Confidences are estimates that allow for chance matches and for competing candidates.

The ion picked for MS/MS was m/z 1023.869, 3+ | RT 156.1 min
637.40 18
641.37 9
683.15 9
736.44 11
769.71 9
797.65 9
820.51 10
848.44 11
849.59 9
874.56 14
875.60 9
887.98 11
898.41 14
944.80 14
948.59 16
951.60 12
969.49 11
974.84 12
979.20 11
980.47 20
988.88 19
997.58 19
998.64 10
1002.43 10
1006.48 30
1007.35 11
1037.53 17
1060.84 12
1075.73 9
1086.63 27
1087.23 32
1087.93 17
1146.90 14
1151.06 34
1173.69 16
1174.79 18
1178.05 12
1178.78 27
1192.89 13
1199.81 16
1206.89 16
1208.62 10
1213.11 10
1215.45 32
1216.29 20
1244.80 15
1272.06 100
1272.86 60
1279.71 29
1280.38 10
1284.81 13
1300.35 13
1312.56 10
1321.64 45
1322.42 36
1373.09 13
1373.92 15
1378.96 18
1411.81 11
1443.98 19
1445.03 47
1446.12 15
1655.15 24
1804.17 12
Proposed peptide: EADIVIEQVNAIENELTITVDEENKLK (90%)
PTMs: none
Chemical formula: C132H221N33O50
Cleavages seen: 10 of 26
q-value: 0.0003
Source protein: Phosphoglucomutase (pgcA, P18159)
Species: Bacillus subtilis
Stretches of unproven order: E1-I4, N10-A11, E13-I18, T19-E23, N24-K27
Annotated peaks: b6 at 641.37, y22+++ at 848.44, y15++ at 887.98, b8 at 898.41, y16++ at 944.80, b9-NH3 or y17++ at 980.47, b9 at 997.58, b9 M+1 at 998.64, y18++ at 1037.53, y9 at 1075.73, y19++ at 1086.63, y20++ at 1151.06, y21++ at 1215.45, y22++ at 1272.06, b23++ at 1284.81, y23++ at 1321.64

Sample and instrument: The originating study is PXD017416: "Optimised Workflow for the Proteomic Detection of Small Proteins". organism=Bacillus subtilis subsp. subtilis str. 168. The sample: strain: 168 trp+; material: cells; extract: trypsin digest; method: LTQ Orbitrap Elite, CID. The proteins were cleaved with trypsin. Ions fragmented via CID. MS2 resolution: low (0.5 m/z tolerance).